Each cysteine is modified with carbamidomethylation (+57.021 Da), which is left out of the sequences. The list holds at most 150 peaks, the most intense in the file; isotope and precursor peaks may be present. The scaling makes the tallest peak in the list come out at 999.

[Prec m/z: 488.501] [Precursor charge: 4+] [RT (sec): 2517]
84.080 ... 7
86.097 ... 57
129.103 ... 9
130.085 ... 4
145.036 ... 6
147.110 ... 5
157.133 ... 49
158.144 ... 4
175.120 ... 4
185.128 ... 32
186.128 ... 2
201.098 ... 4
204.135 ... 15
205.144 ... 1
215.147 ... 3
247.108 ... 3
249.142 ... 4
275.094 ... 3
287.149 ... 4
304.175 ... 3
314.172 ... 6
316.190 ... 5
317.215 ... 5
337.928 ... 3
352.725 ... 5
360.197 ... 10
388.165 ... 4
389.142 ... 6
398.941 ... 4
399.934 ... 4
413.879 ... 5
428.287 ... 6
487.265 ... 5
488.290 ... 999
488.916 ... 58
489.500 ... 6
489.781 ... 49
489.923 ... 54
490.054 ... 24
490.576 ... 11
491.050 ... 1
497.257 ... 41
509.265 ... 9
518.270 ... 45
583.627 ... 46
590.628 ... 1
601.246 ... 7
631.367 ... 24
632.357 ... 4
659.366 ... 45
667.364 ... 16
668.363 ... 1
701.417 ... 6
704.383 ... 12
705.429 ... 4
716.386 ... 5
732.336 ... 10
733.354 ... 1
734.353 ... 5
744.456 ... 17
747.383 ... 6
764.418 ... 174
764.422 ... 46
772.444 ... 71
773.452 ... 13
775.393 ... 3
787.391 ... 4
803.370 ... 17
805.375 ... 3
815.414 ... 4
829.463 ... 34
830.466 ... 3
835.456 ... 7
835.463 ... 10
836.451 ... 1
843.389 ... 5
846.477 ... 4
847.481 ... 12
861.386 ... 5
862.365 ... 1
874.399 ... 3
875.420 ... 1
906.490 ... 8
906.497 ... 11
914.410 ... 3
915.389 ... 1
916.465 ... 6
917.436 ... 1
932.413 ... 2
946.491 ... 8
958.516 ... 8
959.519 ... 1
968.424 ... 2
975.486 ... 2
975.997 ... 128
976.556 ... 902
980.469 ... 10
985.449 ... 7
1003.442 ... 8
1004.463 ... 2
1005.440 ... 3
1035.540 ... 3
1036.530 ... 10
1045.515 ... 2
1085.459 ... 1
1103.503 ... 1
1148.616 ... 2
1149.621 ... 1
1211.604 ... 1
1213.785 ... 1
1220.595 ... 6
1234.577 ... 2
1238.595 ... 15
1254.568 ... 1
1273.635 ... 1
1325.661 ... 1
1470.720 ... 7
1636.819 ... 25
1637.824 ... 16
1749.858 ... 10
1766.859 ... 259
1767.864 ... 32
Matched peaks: 175.120 y1 | 360.197 y3 | 497.257 y4 | 667.364 y6 | 764.418 y7 | 835.463 y8 | 906.497 y9 | 1035.540 y10 | 518.270 y10^2 | 1148.616 y11 | 1766.859 y16 | 185.128 b2 | 314.172 b3 | 803.370 b7 | 916.465 b8 | 747.383 y7-NH3 | 509.265 y10-H2O^2 | 1749.858 y16-NH3 | 875.420 y16-NH3^2 | 787.391 b15-H2O^2 | 157.133 a2 | 975.997 prec^2 | 388.165 internal CNI | 84.080 Imm-K-NH3 | 86.097 Imm-L/I | 668.363 y6 isotope | 1149.621 y11 isotope | 1767.864 y16 isotope
Sequence: AIESKCNIEAAPGIHGQR (50%); or ALESKCNIEAAPGIHGQR (50%)
The I/L forms fit the peaks equally well.
Precursor neutral mass: 1949.975 Da

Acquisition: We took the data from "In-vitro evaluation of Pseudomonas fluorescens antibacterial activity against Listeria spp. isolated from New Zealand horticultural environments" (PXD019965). Species of origin: Pseudomonas fluorescens. Cultures grown 24 h in BHI broth, pelleted; whole-cell lysates urea-denatured, cysteines alkylated with iodoacetamide, trypsin digested; nanoLC-MS/MS on TripleTOF 6600 with information-dependent acquisition, ProteinPilot search against UniProt P. fluorescens. Proteolysis was carried out with trypsin. Instrument of acquisition: TripleTOF 6600.